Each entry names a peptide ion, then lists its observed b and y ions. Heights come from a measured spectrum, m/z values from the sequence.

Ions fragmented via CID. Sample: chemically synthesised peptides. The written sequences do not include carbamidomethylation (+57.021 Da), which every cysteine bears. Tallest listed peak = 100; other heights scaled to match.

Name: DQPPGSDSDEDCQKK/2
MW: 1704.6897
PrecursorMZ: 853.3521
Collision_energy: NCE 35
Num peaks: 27
244.093 1 b2
275.208 1 y2
341.146 1 b3
403.266 1 y3
495.220 1 b5
563.297 8 y4
582.252 1 b6
606.246 1 y10++
678.324 3 y5
683.283 3 y12++
697.279 1 b7
731.809 100 y13++
780.299 1 b14++
795.839 6 y14++
807.367 9 y6
899.338 1 b9
922.393 1 y7
1009.425 8 y8
1028.380 1 b10
1124.452 3 y9
1143.407 3 b11
1211.484 1 y10
1268.506 1 y11
1365.559 7 y12
1431.496 1 b13
1462.611 5 y13
1559.591 1 b14

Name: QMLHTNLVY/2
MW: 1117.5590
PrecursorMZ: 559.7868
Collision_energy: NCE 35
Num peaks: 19
182.081 14 y1
260.106 1 b2
281.150 8 y2
363.174 1 b6++
373.190 1 b3
394.234 1 y3
419.716 31 b7++
430.237 1 y7++
469.250 100 b8++
508.277 1 y4
510.249 1 b4
609.324 1 y5
611.297 1 b5
725.340 1 b6
746.383 1 y6
838.424 26 b7
859.467 1 y7
937.492 29 b8
990.508 1 y8

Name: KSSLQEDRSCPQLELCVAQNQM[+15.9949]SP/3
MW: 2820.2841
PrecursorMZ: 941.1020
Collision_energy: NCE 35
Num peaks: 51
272.658 1 b5++
303.166 1 b3
337.179 1 b6++
350.138 2 y3
416.250 1 b4
472.743 2 b8++
478.197 3 y4
516.259 3 b9++
544.309 1 b5
592.240 6 y5
596.275 24 b10++
644.801 2 b11++
673.352 4 b6
708.830 23 b12++
720.298 10 y6
765.372 59 b13++
788.378 7 b7
791.335 21 y7
829.894 64 b14++
886.436 77 b15++
890.404 14 y8
944.480 1 b8
966.451 30 b16++
1015.985 100 b17++
1017.464 42 y17++
1031.512 3 b9
1050.434 16 y9
1051.504 68 b18++
1074.977 4 y18++
1115.533 59 b19++
1139.499 3 y19++
1163.518 17 y10
1172.555 31 b20++
1191.542 2 b10
1203.528 4 y20++
1236.584 38 b21++
1288.595 3 b11
1292.561 14 y11
1303.586 1 y22++
1310.102 54 b22++
1347.102 3 y23++
1353.618 37 b23++
1405.645 4 y12
1416.654 1 b12
1529.738 1 b13
1533.704 1 y13
1630.756 7 y14
1658.780 1 b14
1771.864 1 b15
1790.787 1 y15
1877.819 1 y16

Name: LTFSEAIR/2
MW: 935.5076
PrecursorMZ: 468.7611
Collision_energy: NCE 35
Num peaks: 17
175.119 4 y1
215.139 30 b2
244.645 1 y4++
288.161 4 y5++
288.203 4 y2
359.240 8 y3
361.695 18 y6++
362.207 18 b3
412.219 3 y7++
449.239 4 b4
488.283 10 y4
575.315 24 y5
578.282 3 b5
649.319 2 b6
722.383 100 y6
762.403 3 b7
823.431 8 y7

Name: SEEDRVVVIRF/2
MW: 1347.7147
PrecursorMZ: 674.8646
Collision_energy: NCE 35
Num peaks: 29
217.082 2 b2
309.130 1 b5++
317.208 1 y5++
322.187 5 y2
346.124 1 b3
358.664 1 b6++
408.198 1 b7++
435.271 7 y3
444.793 100 y7++
457.733 2 b8++
461.151 2 b4
502.306 50 y8++
514.275 1 b9++
534.340 17 y4
566.827 64 y9++
592.325 55 b10++
617.253 11 b5
631.349 3 y10++
633.408 22 y5
716.321 4 b6
732.477 22 y6
815.389 15 b7
888.578 1 y7
914.458 26 b8
1003.605 1 y8
1027.542 20 b9
1132.647 1 y9
1183.643 1 b10
1261.690 1 y10

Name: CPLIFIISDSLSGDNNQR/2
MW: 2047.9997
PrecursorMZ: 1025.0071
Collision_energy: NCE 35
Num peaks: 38
303.178 2 y2
371.175 19 b3
417.220 6 y3
484.259 22 b4
495.734 1 y9++
531.263 18 y4
553.247 3 y10++
596.763 2 y11++
631.327 21 b5
646.290 11 y5
653.305 4 y12++
703.312 60 y6
709.847 4 y13++
744.411 36 b6
783.381 2 y14++
790.344 86 y7
839.923 8 y15++
857.495 44 b7
896.465 7 y16++
903.428 32 y8
944.527 21 b8
990.460 42 y9
1059.554 24 b9
1105.487 36 y10
1146.586 21 b10
1192.519 100 y11
1259.670 13 b11
1305.603 69 y12
1346.702 25 b12
1403.724 5 b13
1418.687 37 y13
1518.751 9 b14
1565.755 59 y14
1632.794 5 b15
1678.839 11 y15
1746.837 2 b16
1791.924 1 y16
1874.895 7 b17